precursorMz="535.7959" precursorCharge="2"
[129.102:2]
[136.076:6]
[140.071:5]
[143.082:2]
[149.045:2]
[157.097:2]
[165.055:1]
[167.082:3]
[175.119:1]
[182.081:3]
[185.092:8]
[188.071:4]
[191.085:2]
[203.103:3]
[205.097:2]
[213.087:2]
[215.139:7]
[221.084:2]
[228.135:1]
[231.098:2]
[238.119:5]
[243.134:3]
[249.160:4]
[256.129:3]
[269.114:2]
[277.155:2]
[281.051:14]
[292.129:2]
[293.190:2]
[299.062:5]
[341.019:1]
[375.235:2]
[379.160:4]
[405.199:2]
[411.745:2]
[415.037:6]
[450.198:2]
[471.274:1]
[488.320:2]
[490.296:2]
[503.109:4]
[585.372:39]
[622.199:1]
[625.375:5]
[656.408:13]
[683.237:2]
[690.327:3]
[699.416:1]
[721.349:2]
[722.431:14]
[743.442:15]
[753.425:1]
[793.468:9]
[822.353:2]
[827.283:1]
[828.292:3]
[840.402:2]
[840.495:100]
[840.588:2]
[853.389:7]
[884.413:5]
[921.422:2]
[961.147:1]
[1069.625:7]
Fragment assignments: {"175.119": "y(1)", "375.235": "y(3)", "488.320": "y(4)", "585.372": "y(5)", "293.190": "y(5)²⁺", "656.408": "y(6)", "743.442": "y(7)", "840.495": "y(8)", "471.274": "y(9)²⁺", "231.098": "b(2)", "411.745": "y(8)-H2O²⁺", "213.087": "b(2)-H2O", "203.103": "a(2)", "157.097": "internal PS-CO", "167.082": "internal PS-H2O", "185.092": "internal PS", "238.119": "internal PSA-H2O", "256.129": "internal PSA"}
Best candidate: ETPSAPLLSR
P(correct): 0.99
Formula: C46H79N13O16; Calculated monoisotopic mass: 1069.5768 Da; Matched intensity: 56%; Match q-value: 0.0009; Protein match: Patatin-like phospholipase domain-containing protein 6 (PNPLA6, Q8IY17); Location: 408-417; Taxon: Homo sapiens
Likely interfering peptide: GEYQRMGVM [z=2] - y(6) 721.349, b(7) 822.353, y(7) 884.413, b(8) 921.422

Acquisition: The sample was sourced from Homo sapiens. Frozen tumour tissue was homogenised and lysed in CHAPS. MHC I complexes were immunoprecipitated with W6/32, eluted with acid and peptides desalted on C18 stage tips. Runs used a nanoLC Aurora 25 cm C18 column with a 106 min gradient on an Orbitrap Ascend in DDA mode. Recorded for this sample: material: primary tumor tissue (colon); clinical group: colorectal adenocarcinoma; extract: HLA class I peptides (W6/32 immunoprecipitation). Prep note: protease digestion skipped. Mass spectrometer: Orbitrap Ascend.